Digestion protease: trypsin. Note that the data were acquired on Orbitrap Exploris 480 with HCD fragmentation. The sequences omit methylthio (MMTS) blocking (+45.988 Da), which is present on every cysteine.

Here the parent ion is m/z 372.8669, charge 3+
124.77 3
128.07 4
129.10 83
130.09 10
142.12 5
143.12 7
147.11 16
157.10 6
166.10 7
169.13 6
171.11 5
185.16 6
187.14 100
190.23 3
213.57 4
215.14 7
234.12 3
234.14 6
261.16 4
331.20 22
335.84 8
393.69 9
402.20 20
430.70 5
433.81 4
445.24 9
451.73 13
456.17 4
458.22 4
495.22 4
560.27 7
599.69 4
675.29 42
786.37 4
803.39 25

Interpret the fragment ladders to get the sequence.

Precursor m/z = 372.8669, charge = 3+, neutral mass = 1115.579 Da.

y series, C-terminal residue first, counted from water plus a proton (19.018):
y1 147.11: +128.09 = K
y2 234.14: +87.03 = S
y3 331.20: +97.06 = P
y4 445.24: +114.04 = N
y5 560.27: +115.03 = D
y6 675.29: +115.02 = D
y7 803.39: +128.10 = K
Between the last y ion and the whole peptide (MH+): 313.20 = a gap, not read here

These steps get as far as [313.20]KDDNPSK, leaving the gaps open.

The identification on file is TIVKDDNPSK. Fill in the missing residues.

TIV weighs 313.200, for the gap of 313.20.
Its calculated mass is 1115.582 Da, and the precursor gives 1115.579.

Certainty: almost certain
Peak identities: 187.14: a2+, 129.10: y1-H2O+, 675.29: y6+, 803.39: y7+, 331.20: y3+, 402.20: y7++, 147.11: y1+, 451.73: y8++, 130.09: y1-NH3+, 445.24: y4+, 393.69: y7-NH3++, 166.10: y3++, 560.27: y5+, 215.14: b2+, 234.14: y2+, 157.10: y3-H2O++